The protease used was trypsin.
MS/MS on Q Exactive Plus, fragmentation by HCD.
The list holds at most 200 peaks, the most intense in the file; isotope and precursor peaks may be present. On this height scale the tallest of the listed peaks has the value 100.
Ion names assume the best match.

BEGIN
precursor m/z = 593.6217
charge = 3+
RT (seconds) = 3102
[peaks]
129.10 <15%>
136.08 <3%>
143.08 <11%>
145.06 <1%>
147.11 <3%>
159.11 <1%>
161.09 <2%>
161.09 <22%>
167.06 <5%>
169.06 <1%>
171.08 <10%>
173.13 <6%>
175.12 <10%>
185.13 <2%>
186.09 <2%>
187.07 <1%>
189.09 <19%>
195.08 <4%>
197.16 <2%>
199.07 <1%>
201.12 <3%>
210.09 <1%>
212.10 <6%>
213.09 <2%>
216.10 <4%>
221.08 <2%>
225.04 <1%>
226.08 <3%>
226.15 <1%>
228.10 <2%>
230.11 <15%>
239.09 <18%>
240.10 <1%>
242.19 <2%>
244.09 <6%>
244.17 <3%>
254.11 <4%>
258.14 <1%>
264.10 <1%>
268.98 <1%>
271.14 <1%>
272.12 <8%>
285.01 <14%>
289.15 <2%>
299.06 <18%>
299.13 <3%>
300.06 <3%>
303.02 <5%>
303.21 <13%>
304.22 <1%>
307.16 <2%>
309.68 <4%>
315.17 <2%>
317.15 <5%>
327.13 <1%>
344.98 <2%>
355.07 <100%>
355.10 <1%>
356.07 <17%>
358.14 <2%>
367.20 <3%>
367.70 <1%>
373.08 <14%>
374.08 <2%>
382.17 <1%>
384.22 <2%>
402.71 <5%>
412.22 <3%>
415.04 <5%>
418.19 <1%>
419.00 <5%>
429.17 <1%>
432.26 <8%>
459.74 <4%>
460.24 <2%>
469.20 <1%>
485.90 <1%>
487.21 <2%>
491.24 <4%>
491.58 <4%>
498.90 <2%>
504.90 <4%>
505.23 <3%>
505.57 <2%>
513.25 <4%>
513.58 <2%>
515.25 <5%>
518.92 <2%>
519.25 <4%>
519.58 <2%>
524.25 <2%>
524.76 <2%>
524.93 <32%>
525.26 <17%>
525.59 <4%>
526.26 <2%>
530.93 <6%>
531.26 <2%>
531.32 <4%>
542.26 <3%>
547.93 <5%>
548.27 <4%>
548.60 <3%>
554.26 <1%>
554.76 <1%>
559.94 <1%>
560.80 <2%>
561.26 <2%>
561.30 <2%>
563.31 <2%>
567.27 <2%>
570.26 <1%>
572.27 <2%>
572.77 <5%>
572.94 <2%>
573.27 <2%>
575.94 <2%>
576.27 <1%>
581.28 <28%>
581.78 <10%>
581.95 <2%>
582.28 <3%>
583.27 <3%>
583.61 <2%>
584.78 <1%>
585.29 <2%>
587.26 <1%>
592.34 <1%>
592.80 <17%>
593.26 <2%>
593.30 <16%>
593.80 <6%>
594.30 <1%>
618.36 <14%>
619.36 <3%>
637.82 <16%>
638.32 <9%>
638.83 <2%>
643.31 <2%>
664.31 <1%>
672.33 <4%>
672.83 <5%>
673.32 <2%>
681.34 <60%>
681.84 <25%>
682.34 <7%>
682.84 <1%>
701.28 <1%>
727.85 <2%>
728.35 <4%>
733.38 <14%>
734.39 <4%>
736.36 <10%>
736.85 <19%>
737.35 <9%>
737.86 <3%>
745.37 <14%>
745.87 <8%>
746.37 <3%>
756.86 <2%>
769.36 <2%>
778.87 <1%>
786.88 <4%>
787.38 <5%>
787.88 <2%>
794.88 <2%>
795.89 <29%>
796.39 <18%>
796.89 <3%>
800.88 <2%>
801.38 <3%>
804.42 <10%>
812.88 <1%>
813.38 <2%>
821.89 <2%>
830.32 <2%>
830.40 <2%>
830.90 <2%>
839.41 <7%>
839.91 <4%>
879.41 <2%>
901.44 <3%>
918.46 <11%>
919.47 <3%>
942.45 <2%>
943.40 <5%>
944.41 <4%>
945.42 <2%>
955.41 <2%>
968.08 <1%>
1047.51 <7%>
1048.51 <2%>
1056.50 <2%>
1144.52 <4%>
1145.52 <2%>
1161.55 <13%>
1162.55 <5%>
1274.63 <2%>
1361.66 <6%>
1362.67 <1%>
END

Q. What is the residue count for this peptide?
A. A total of 16 residues.

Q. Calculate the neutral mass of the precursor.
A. Taking the proton mass 1.00728 off the m/z and then multiplying by 3 gives 1777.843 Da.

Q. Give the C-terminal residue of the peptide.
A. That is arginine (R).

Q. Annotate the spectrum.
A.
ion	m/z
y1 +R	175.12
y2 +K	303.21
y3 +E	432.26
y4 +V	531.32
y5 +S	618.36
y5(2+)	309.68
y6 +D	733.38
y6(2+)	367.20
y7 +A	804.42
y7(2+)	402.71
y8 +N	918.46
y8(2+)	459.74
y9 +E	1047.51
y9(2+)	524.25
y10 +N	1161.55
y10(2+)	581.28
y11 +I	1274.63
y11(2+)	637.82
y12 +S	1361.66
y12(2+)	681.34
y13(2+) +Q	745.37
y14(2+) +T	795.89
y14(3+)	530.93
y15(2+) +S	839.41
y15(3+)	559.94
b2 +TS	189.09
b4 +TQ	418.19
y8-17	901.44
y9-18(2+)	515.25
y10-17	1144.52
y10-18(2+)	572.27
y10-17(2+)	572.77
y12-18(2+)	672.33
y12-17(2+)	672.83
y13-18(2+)	736.36
y13-17(2+)	736.85
y14-18(2+)	786.88
y15-18(2+)	830.40
y15-17(2+)	830.90
b2-18	171.08
b3-18	272.12
b5-18	487.21
a2	161.09
SI-28 internal	173.13
NA internal	186.09
AD internal	187.07
SI internal	201.12
TQ-18 internal	212.10
QS internal	216.10
NE-18 internal	226.08
TQ internal	230.11
NE internal	244.09
EK internal	258.14
STQ-18 internal	299.13
SIN internal	315.17
STQ internal	317.15
NEN internal	358.14
NENA internal	429.17
y2 isotope	304.22
y6(2+) isotope	367.70
y8(2+) isotope	460.24
y9(2+) isotope	524.76
y14(3+) isotope	531.26
y10-17(2+) isotope	573.27
y10(2+) isotope	581.78
y10(2+) 2nd isotope	582.28
y5 isotope	619.36
y11(2+) isotope	638.32
y11(2+) 2nd isotope	638.83
y12-17(2+) isotope	673.32
y12(2+) isotope	681.84
y12(2+) 2nd isotope	682.34
y12(2+) 3rd isotope	682.84
y6 isotope	734.39
y13-17(2+) isotope	737.35
y13-17(2+) 2nd isotope	737.86
y13(2+) isotope	745.87
y13(2+) 2nd isotope	746.37
y14-18(2+) isotope	787.38
y14-18(2+) 2nd isotope	787.88
y14(2+) isotope	796.39
y14(2+) 2nd isotope	796.89
y15(2+) isotope	839.91
y8 isotope	919.47
y9 isotope	1048.51
y10-17 isotope	1145.52
y10 isotope	1162.55
y12 isotope	1362.67

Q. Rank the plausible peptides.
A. TSTQSINENADSVEKR (confidence 99%)